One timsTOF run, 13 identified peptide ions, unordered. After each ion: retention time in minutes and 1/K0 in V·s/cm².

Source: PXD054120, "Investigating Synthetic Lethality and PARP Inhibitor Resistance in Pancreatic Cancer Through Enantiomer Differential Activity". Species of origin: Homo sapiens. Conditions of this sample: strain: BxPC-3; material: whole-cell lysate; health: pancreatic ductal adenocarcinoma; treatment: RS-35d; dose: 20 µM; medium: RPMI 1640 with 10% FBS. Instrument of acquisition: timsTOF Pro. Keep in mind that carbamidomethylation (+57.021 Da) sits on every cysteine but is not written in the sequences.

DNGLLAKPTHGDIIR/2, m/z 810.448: 25.3 min, 1/K0 1.080
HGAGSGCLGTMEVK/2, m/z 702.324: 18.7 min, 1/K0 0.962
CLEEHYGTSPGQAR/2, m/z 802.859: 16.3 min, 1/K0 1.054
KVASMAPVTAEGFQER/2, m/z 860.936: 26.2 min, 1/K0 1.083
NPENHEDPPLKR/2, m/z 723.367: 12.3 min, 1/K0 0.984
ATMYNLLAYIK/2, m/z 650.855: 49.0 min, 1/K0 0.980
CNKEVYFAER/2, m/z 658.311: 18.1 min, 1/K0 0.958
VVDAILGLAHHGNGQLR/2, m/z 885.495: 30.4 min, 1/K0 1.206
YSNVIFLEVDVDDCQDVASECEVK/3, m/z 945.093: 58.3 min, 1/K0 1.013
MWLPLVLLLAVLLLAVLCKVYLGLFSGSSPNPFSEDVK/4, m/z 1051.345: 59.0 min, 1/K0 1.243
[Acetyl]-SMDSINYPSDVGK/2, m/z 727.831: 27.5 min, 1/K0 0.997
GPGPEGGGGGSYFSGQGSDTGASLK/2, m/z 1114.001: 28.1 min, 1/K0 1.176
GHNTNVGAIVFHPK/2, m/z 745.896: 21.2 min, 1/K0 1.045